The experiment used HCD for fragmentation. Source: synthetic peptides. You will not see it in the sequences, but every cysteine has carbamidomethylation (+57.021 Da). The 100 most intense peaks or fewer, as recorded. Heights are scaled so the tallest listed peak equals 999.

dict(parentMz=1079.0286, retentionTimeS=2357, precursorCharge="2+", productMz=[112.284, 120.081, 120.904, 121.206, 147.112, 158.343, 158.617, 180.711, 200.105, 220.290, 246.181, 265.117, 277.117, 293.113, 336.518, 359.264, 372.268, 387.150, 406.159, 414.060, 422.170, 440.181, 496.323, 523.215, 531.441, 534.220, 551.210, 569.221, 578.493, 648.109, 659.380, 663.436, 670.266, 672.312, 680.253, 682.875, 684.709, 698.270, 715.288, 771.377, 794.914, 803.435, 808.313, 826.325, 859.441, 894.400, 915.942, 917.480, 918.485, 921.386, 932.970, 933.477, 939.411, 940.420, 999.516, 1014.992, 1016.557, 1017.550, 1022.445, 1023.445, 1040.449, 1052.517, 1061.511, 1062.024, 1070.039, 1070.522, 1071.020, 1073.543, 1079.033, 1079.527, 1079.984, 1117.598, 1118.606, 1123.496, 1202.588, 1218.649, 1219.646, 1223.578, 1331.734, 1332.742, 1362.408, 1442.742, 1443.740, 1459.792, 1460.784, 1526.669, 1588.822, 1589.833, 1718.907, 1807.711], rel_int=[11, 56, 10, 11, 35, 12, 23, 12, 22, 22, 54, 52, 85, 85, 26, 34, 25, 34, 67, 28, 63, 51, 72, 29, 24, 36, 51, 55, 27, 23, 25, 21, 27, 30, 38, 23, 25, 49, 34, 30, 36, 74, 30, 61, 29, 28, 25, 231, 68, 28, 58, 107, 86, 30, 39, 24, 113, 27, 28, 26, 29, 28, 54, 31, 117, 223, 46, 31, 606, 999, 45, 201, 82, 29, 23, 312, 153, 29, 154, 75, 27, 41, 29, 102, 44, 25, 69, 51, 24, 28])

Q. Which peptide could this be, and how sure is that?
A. {"EYFEEQLTTVNGSYHIVK": "99%"}

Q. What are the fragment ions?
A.
ion	m/z
F immonium	120.081
y1	147.112
y2	246.181
a2	265.117
internal FE	277.117
b2	293.113
y3	359.264
internal EEQ	387.150
internal FEE	406.159
b3-18	422.170
b3	440.181
y4	496.323
internal FEEQ	534.220
b4-18	551.210
b4	569.221
y5	659.380
a5	670.266
b5-18	680.253
b5	698.270
y14^2	794.914
y7	803.435
b6-18	808.313
b6	826.325
y15^2	859.441
y8	917.480
y8+i	918.485
b7-18	921.386
y16^2	932.970
y16^2+i	933.477
b7	939.411
b7+i	940.420
y9-17	999.516
y9	1016.557
b8-18	1022.445
b8-18+i	1023.445
b8	1040.449
parent-18^2	1070.039
parent-17^2	1070.522
parent-17^2+i	1071.020
parent^2	1079.033
parent^2+i	1079.527
y10	1117.598
y10+i	1118.606
b9-18	1123.496
y11	1218.649
y11+i	1219.646
y12	1331.734
y12+i	1332.742
y13-17	1442.742
y13-17+i	1443.740
y13	1459.792
y13+i	1460.784
y14	1588.822
y14+i	1589.833

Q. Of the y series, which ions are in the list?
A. y1, y2, y3, y4, y5, y7, y8, y9, y10, y11, y12, y13, y14, y15 and y16.

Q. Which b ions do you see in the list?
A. b2, b3, b4, b5, b6, b7 and b8.

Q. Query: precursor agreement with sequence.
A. Calculated m/z 1079.0286 implies an error of 0.0 ppm.